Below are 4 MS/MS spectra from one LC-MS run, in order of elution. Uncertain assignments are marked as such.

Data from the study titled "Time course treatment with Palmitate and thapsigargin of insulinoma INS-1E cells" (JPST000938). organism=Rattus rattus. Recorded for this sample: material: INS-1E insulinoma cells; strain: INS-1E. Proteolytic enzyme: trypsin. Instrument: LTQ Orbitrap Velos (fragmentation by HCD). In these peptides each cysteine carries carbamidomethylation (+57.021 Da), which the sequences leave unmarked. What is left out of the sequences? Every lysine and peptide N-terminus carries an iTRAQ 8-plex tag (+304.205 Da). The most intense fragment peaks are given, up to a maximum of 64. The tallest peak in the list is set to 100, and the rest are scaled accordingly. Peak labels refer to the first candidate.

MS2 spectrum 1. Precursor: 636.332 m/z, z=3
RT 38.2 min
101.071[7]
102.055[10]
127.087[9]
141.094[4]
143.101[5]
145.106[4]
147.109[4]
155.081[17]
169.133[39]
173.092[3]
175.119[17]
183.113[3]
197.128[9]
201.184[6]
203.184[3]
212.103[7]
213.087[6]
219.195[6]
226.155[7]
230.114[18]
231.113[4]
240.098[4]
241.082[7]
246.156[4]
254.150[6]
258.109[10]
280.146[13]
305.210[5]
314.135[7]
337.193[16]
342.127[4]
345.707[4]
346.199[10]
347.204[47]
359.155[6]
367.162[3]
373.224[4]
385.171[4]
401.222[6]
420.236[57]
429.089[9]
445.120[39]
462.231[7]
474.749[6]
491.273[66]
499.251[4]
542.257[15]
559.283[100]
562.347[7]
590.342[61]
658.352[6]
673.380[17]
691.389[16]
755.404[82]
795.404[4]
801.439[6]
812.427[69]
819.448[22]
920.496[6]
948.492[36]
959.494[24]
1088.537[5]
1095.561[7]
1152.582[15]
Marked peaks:
* 101.071 = Imm-Q
* 102.055 = Imm-E
* 127.087 = int GP-CO
* 155.081 = int GP
* 169.133 = int PV-CO
* 173.092 = int TA
* 175.119 = y1
* 197.128 = int PV
* 212.103 = int TQ-H2O
* 213.087 = int PD
* 230.114 = int TQ
* 231.113 = int TQ isotope
* 240.098 = int QE-H2O
* 246.156 = y2
* 254.150 = int GPV
* 258.109 = int QE
* 280.146 = y5++
* 305.210 = intact tag
* 314.135 = int PDT
* 347.204 = y3
* 359.155 = int TQE
* 385.171 = int PDTA
* 401.222 = int FGPV
* 420.236 = b1
* 462.231 = y4
* 491.273 = b2
* 542.257 = y5-NH3
* 559.283 = y5
* 562.347 = a3
* 590.342 = b3
* 658.352 = y6
* 673.380 = b4-H2O
* 691.389 = b4
* 755.404 = y7
* 795.404 = y8-NH3
* 801.439 = b5-H2O
* 812.427 = y8
* 819.448 = b5
* 920.496 = a6
* 948.492 = b6
* 959.494 = y9
* 1088.537 = y10
* 1095.561 = b7
* 1152.582 = b8
Peptide matches:
1) N(+0.98)AVTQEFGPVPDTAR, probability 0.99

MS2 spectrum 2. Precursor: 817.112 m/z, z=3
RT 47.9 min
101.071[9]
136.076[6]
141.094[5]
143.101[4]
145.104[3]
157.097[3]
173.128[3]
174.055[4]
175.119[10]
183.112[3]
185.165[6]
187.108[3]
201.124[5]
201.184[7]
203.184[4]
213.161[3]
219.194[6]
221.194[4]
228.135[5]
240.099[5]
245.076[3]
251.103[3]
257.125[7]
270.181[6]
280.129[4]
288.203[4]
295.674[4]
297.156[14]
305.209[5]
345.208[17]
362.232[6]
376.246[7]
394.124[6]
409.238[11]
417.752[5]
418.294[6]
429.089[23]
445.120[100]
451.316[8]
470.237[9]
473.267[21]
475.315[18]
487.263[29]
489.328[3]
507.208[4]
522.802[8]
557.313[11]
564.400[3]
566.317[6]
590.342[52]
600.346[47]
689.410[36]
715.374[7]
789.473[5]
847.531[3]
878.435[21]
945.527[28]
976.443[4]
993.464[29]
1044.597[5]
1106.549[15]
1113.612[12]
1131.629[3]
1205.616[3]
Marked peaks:
* 101.071 = Imm-Q
* 136.076 = Imm-Y
* 173.128 = int SL-CO
* 175.119 = y1
* 183.112 = int SL-H2O
* 185.165 = int LV-CO
* 187.108 = int VS
* 201.124 = int SL
* 213.161 = int LV
* 228.135 = int VQ
* 257.125 = int QQ
* 305.209 = intact tag
* 362.232 = b1
* 394.124 = int N(+0.98)YD
* 470.237 = y4-NH3
* 475.315 = b2
* 487.263 = y4
* 507.208 = int IN(+0.98)YD
* 590.342 = b3
* 600.346 = y5
* 689.410 = b4
* 715.374 = y6
* 878.435 = y7
* 945.527 = b6
* 976.443 = y8-NH3
* 993.464 = y8
* 1044.597 = b7
* 1106.549 = y9
* 1113.612 = b8-H2O
* 1131.629 = b8
* 1205.616 = y10
Peptide matches:
1) GIDVQQVSLVIN(+0.98)YDLPTNR, probability 0.99

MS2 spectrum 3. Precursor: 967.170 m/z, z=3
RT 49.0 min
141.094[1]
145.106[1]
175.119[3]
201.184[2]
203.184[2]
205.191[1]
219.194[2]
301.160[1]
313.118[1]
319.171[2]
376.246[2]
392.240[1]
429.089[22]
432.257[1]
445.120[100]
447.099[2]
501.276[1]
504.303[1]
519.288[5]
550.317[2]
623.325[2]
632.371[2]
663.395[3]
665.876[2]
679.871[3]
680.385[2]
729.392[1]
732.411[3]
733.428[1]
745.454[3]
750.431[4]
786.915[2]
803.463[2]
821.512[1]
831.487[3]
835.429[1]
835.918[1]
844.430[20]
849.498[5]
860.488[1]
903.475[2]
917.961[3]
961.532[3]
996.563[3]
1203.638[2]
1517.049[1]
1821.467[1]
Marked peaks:
* 175.119 = y1
* 301.160 = y3-H2O
* 319.171 = y3
* 392.240 = b1
* 432.257 = y4
* 501.276 = y5-H2O
* 519.288 = y5
* 550.317 = b3
* 632.371 = y6
* 663.395 = b4
* 732.411 = b5-H2O
* 745.454 = y7
* 750.431 = b5
* 821.512 = a6
* 831.487 = b6-H2O
* 849.498 = b6
* 860.488 = y8
* 961.532 = y9
* 996.563 = b7
* 1203.638 = y11
Peptide matches:
1) STGLSVFN(+0.98)GGTELQNQTDLLSLSGR, probability 0.80
2) STGLSVFNGGTELQ(+0.98)NQTDLLSLSGR, probability 0.05

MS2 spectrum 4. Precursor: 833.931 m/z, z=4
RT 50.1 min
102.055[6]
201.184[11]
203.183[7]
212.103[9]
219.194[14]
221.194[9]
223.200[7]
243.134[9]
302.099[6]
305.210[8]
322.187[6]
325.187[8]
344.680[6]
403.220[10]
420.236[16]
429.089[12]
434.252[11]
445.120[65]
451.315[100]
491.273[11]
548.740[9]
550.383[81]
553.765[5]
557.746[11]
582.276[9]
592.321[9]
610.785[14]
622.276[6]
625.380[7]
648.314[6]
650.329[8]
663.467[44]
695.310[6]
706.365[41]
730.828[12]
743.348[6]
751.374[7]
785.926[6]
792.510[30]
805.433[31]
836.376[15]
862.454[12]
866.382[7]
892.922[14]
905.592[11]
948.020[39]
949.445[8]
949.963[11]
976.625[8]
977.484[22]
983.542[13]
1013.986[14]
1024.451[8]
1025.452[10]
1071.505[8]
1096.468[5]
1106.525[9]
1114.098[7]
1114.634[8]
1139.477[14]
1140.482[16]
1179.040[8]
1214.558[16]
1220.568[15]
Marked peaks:
* 102.055 = Imm-E
* 212.103 = int PN
* 243.134 = int LE
* 302.099 = int GDE
* 305.210 = intact tag
* 325.187 = int PNI
* 420.236 = b1
* 451.315 = y1
* 491.273 = b2
* 550.383 = y2
* 592.321 = b3
* 663.467 = y3
* 706.365 = b4
* 785.926 = y11++
* 792.510 = y4
* 805.433 = b5
* 862.454 = b6
* 905.592 = y5
* 948.020 = y14++
* 976.625 = y6
* 977.484 = b7
* 983.542 = y15++
* 1106.525 = b8
* 1114.098 = y18++
* 1220.568 = b10
Peptide matches:
1) DATNVGDEGGFAPNILENSEALELVK, carrying a sodium ion in place of a proton (+21.982 Da) at an undetermined site, probability 0.90